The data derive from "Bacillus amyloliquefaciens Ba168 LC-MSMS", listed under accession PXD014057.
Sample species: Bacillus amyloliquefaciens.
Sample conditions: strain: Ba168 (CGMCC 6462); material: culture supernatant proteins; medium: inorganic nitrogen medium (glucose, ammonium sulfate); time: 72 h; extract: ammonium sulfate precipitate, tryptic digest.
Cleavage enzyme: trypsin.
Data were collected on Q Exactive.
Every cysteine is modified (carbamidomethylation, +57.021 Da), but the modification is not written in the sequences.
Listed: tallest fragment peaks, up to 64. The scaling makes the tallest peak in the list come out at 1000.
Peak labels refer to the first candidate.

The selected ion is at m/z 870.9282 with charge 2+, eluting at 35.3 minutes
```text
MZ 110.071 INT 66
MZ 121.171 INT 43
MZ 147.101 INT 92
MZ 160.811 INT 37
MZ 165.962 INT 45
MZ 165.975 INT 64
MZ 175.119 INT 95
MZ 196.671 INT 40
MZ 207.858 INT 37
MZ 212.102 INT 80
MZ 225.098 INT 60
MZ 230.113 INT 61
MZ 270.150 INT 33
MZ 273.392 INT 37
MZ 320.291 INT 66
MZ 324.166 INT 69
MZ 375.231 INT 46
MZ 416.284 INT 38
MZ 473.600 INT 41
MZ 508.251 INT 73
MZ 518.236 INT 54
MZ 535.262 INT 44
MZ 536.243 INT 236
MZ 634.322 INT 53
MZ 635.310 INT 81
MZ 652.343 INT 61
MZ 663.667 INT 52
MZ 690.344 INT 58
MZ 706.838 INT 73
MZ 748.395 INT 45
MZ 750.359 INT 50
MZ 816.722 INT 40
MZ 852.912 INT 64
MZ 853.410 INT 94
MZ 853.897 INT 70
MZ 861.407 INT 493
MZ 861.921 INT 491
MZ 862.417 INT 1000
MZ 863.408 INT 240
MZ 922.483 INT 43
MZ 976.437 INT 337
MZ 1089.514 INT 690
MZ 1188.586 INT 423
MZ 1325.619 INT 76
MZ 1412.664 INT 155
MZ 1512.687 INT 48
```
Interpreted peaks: 110.071: immonium H; 175.119: y1; 212.102: b2-H2O; 225.098: SH internal; 230.113: b2; 324.166: VSH internal; 375.231: y3; 535.262: b5-H2O; 536.243: b5-NH3; 634.322: b6-H2O; 635.310: b6-NH3; 652.343: b6; 690.344: y6; 706.838: y13^2; 748.395: b7-NH3; 861.407: y8; 861.921: precursor-H2O^2; 862.417: precursor-NH3^2; 976.437: y9; 1089.514: y10; 1188.586: y11; 1325.619: y12; 1412.664: y13
Possible sequences:
1. QTVSHVIDGNGEELSR | 0.99
Modified residues: none | Mass error: -1.1 ppm | Share of listed intensity explained: 77% | Backbone bonds with an ion: 10 of 15 | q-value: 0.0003